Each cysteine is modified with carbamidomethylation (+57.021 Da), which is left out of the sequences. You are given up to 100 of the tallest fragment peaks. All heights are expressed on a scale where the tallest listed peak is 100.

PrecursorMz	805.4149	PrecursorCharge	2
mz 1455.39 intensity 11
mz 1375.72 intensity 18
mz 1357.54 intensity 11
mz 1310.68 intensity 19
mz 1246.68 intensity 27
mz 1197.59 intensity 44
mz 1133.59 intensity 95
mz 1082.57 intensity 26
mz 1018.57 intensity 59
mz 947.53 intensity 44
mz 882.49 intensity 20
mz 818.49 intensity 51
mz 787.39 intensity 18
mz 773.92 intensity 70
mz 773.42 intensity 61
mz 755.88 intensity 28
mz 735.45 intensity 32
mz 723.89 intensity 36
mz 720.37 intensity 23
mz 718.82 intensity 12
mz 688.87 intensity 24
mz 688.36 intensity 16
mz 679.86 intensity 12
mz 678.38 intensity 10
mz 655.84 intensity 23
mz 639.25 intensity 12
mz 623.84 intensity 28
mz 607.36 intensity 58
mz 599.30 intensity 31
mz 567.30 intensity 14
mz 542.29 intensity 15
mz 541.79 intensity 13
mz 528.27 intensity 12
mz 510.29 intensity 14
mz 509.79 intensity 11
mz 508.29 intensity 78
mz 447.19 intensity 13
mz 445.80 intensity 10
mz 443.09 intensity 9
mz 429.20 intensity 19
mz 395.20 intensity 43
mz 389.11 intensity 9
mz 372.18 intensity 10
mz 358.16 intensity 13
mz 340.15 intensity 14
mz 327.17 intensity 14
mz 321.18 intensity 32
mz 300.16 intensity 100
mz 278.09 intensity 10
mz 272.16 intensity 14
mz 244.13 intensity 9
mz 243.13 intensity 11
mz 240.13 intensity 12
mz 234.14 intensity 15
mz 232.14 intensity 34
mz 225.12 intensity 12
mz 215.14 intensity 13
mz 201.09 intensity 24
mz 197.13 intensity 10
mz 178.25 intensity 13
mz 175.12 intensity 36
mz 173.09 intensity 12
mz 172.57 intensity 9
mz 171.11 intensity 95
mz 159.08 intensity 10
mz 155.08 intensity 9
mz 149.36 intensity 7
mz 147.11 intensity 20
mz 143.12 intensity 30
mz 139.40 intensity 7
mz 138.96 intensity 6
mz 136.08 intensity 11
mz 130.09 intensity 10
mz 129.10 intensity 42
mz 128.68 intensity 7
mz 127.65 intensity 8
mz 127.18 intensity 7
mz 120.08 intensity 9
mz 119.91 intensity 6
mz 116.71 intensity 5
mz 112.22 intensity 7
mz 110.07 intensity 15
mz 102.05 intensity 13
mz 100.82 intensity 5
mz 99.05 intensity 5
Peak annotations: 102.05: imm E; 136.08: imm Y; 143.12: a2; 171.11: b2; 175.12: y1; 232.14: y2; 272.16: a3; 300.16: b3; 340.15: int(ELD-H2O); 358.16: int(ELD); 395.20: y3; 429.20: int(AELD); 508.29: y4; 509.79: y9-CH4SO++; 510.29: y9-CH4SO++ isotope; 528.27: b5; 541.79: y9++; 542.29: y9++ isotope; 599.30: b6; 607.36: y5; 623.84: y11-CH4SO++; 655.84: y11++; 688.36: y12-CH4SO++; 688.87: y12-CH4SO++ isotope; 720.37: y12++; 723.89: y13-CH4SO++; 735.45: y6; 755.88: y13++; 773.42: p-CH4SO++; 773.92: p-CH4SO++ isotope; 818.49: y7-CH4SO; 882.49: y7; 947.53: y8-CH4SO; 1018.57: y9-CH4SO; 1082.57: y9; 1133.59: y10-CH4SO; 1197.59: y10; 1246.68: y11-CH4SO; 1310.68: y11; 1375.72: y12-CH4SO
Proposed sequence: VAELDAEM(ox)KVLYGR 99%
Mods: oxidation on M8 | Chemical formula: C70H116N18O23S | Theoretical neutral mass: 1608.8181 Da | Mass error: -1.8 ppm | Intensity explained: 72% | Bonds covered: 13 of 13

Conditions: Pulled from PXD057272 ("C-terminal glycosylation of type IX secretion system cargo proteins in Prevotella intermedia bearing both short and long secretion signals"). Sampled organism(s): Prevotella intermedia ATCC 25611 = DSM 20706. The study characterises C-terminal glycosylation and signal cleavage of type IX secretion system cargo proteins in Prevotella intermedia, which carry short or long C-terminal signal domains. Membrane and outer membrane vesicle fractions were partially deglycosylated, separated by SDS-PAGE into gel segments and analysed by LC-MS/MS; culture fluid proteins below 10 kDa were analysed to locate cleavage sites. The protease used was trypsin. The data come from Orbitrap Fusion Lumos.